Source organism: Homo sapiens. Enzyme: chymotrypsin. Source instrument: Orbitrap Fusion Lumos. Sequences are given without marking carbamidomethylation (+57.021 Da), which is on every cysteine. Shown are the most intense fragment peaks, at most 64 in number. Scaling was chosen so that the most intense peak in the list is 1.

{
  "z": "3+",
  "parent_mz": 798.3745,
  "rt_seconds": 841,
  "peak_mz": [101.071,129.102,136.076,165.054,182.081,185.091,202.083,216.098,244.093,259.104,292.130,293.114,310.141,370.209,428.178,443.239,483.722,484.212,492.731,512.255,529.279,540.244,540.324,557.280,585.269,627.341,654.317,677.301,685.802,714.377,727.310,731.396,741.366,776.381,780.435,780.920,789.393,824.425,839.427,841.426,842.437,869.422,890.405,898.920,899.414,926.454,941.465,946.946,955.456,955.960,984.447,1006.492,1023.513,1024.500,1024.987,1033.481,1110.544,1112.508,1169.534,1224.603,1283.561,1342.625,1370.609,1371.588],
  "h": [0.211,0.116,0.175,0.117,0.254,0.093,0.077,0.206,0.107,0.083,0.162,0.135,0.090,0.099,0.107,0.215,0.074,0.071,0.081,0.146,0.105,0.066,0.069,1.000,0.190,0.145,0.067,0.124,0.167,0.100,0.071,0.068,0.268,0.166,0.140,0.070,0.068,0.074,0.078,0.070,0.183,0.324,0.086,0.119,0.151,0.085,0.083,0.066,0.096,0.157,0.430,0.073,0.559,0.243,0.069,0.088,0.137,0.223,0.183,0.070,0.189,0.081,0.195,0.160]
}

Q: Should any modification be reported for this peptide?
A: The answer is no.

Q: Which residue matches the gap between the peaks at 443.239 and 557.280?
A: Taking the difference yields 114.041, in agreement with asparagine (N), residue mass 114.043.

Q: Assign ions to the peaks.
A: y(1) +Y = 182.081; y(2) +Q = 310.141; y(4) +SS = 484.212; y(6) +GI = 654.317; y(8) +GK = 839.427; y(9) +S = 926.454; y(10) +P = 1023.513; y(10)^2 = 512.255; y(11) +S = 1110.544; y(12) +N = 1224.603; b(4) = 443.239; b(5) +N = 557.280; b(7) +PS = 741.366; b(8) +Q = 869.422; b(9) +D = 984.447; b(9)^2 = 492.731; b(10) +Q = 1112.508; b(11) +G = 1169.534; b(11)^2 = 585.269; b(12) +N = 1283.561; b(13) +S = 1370.609; b(13)^2 = 685.802; b(18)^2 = 898.920; b(19)^2 +I = 955.456; y(2)-H2O = 292.130; y(2)-NH3 = 293.114; y(10)-NH3 = 1006.492; b(5)-NH3 = 540.244; b(9)-H2O^2 = 483.722; b(13)-NH3^2 = 677.301; b(18)-NH3^2 = 890.405; b(19)-NH3^2 = 946.946; b(21)-H2O^2 = 1033.481; a(8) = 841.426; internal-PS = 185.091; internal-NS = 202.083; internal-SQ = 216.098; internal-QD = 244.093; internal-GNS = 259.104; internal-PSGK = 370.209; internal-PSQD = 428.178; imm Q = 101.071; imm Y = 136.076; b(18)^2 13C = 899.414; b(19)^2 13C = 955.960

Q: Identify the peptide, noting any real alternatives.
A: RGTQNPSQDQGNSPSGKGISSQY 99%